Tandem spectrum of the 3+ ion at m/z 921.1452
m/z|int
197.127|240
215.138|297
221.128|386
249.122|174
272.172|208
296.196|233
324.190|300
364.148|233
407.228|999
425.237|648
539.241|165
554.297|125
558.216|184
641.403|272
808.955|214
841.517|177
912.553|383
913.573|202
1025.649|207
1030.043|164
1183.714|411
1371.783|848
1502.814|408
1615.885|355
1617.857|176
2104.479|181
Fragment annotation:
272.17,y_2 +PR
641.40,y_6
841.52,y_8 +TV
912.55,y_9 +A
1025.65,y_10 +L
1183.71,y_12 +GT
1371.78,y_14 +GM
1502.81,y_15 +M
1615.89,y_16 +L
324.19,b_3-NH3
425.24,b_4-NH3
197.13,internal IT-H2O
215.14,internal IT
221.13,internal TF-CO
249.12,internal TF
364.15,internal TFD
Sequence: QVITFDGDGNVLMGMGTLATVGALKPR 90%
PTMs: none | Monoisotopic mass: 2760.4303 Da | Mass error: -6.0 ppm | Share of listed intensity explained: 68% | Bonds covered: 9 of 26 | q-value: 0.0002 | Protein: Sulfopyruvate decarboxylase, beta subunit (comE, A0A0K2G7V5) | Species: Nitrospira moscoviensis | Precursor neutral mass: 2760.414 Da | Stretches of unproven order: Q1-V11, G14-M15, G16-T17, T20-V21, G22-K25, P26-R27

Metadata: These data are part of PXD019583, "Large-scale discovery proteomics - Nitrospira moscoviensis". organism=Nitrospira moscoviensis. The proteins underwent trypsin digestion. The spectra were recorded on Q Exactive.